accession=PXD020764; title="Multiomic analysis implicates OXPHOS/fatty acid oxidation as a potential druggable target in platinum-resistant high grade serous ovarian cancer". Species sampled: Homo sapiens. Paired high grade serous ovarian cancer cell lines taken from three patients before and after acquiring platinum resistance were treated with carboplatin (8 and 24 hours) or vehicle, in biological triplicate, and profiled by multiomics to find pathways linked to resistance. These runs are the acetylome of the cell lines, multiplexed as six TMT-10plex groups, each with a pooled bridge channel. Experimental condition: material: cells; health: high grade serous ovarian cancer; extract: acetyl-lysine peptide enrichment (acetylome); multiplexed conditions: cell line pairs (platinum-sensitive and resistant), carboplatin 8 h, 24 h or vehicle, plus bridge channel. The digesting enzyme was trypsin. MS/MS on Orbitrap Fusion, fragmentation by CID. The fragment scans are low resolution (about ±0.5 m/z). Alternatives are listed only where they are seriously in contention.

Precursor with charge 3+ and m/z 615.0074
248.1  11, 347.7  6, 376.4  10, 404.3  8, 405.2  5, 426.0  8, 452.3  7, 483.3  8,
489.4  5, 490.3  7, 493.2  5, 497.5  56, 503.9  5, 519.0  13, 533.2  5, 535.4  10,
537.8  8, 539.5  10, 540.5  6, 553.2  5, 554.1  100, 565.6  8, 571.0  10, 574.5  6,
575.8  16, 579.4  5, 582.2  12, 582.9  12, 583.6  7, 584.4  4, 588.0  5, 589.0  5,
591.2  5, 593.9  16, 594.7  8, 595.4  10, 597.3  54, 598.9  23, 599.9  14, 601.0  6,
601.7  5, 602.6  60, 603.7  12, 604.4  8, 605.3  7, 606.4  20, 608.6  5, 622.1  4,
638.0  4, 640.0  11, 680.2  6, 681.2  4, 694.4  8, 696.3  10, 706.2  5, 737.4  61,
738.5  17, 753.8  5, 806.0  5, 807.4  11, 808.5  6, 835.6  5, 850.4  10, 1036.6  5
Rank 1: (tmt)-HEVVIWLGDLNYR (0.99)
Mods: a TMT 6/10/11-plex tag on the N-terminus | Elemental formula: C83[13C]4H132N21[15N]O22 | Mass error: +0.7 ppm | Explained intensity: 45% | Source protein: Inositol polyphosphate 5-phosphatase OCRL (OCRL, Q01968) | Organism: Homo sapiens | Observed mass: 1842.000 Da | Residues the ladder does not order: H1-V3, N11-R13
Marked peaks: 452.3: y3 | 680.2: y5 | 737.4: y6 | 850.4: y7 | 1036.6: y8 | 519.0: y8^2 | 575.8: y9^2 | 595.4: b3 | 694.4: b4 | 807.4: b5 | 404.3: b5^2 | 497.5: b6^2 | 554.1: b7^2 | 582.2: b8^2 | 640.0: b9^2 | 696.3: b10^2 | 738.5: y6 iso1 | 808.5: b5 iso1